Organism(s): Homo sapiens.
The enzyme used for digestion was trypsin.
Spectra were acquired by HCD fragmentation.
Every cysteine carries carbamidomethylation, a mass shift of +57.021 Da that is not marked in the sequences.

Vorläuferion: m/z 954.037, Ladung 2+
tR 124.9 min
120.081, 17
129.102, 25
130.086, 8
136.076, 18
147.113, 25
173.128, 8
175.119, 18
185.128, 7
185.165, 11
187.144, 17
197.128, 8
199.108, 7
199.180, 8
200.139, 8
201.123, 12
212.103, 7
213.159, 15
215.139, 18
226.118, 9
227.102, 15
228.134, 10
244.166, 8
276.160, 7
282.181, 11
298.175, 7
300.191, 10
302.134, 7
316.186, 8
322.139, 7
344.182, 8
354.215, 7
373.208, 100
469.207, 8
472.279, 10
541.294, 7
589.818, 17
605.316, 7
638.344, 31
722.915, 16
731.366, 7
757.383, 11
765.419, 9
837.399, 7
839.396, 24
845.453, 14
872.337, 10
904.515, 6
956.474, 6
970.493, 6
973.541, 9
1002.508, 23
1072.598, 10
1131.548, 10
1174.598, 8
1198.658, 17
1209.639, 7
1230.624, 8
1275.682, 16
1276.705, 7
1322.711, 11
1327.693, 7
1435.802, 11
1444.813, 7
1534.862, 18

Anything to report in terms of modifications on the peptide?
No, there is none to report.

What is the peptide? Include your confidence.
#1 VLSYPAHEQIALLVPEK - confident

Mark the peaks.
129.102 is y1-H2O, 130.086 is y1-NH3, 136.076 is imm. Y, 147.113 is y1, 185.165 is a2, 213.159 is b2, 282.181 is b3-H2O, 300.191 is b3, 373.208 is y3, 472.279 is y4, 605.316 is b11++, 722.915 is y13++, 1322.711 is b12, 1435.802 is b13, 1444.813 is y13, 1534.862 is b14

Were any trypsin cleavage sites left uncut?
Missed sites: 0.

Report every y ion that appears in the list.
y1, y3, y4 and y13.

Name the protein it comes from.
Endoplasmic reticulum aminopeptidase 2 (ERAP2, Q6P179), residues 139 to 155.

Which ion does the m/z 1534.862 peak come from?
The peak at m/z 1534.862 comes from b14, that is, the first 14 residues (VLSYPAHEQIALLV), charge 1+.